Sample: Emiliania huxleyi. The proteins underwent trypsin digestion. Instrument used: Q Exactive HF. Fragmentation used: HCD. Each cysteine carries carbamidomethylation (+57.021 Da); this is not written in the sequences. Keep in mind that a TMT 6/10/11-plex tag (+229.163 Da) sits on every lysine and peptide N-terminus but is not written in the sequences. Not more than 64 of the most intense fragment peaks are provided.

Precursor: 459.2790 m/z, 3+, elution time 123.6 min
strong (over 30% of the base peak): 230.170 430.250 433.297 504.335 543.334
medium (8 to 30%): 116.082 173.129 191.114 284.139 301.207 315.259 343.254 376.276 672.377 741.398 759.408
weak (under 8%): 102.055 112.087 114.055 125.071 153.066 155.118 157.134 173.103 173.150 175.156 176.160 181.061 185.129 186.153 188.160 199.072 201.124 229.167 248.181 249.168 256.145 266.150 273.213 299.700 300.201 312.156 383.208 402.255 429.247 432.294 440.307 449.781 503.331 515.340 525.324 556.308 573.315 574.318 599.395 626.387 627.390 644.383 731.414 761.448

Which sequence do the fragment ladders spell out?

With m/z 459.2790 and charge 3+, the precursor has a neutral mass of 1374.815 Da.

From a start of water plus a proton (19.018), the y ions read from the C-terminal end:
y1 376.276: +357.258 = K(+229.16)
y2 433.297: +57.021 = G
y3 504.335: +71.038 = A
From the last y ion to the whole peptide (MH+): 871.49 = a stretch of undetermined residues

b series, N-terminal residue first, counted from a proton (1.007):
b1 301.207: +300.200 = A with the terminal +229.16
b2 430.250: +129.043 = E
b3 543.334: +113.084 = L/I
b4 672.377: +129.043 = E
b5 759.408: +87.031 = S

b 759.408 plus y 504.335 differs from the neutral mass plus two protons by 113.09 = L/I

The matching sequence is AELESLAGK, which has a calculated mass of 1374.812 Da. The ladders do not distinguish L from I.

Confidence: near certain
Peak assignments:
- immonium E, 102.06
- internal LA-CO, 157.13
- internal SL-CO, 173.13
- internal LA, 185.13
- internal SL, 201.12
- cleaved tag, 230.17
- a1+, 273.21
- b1+, 301.21
- y1+, 376.28
- a2+, 402.26
- b2+, 430.25
- y2+, 433.30
- y3+, 504.34
- a3+, 515.34
- b3-H2O+, 525.32
- b3+, 543.33
- a4+, 644.38
- b4+, 672.38
- a5+, 731.41
- b5-H2O+, 741.40
- b5+, 759.41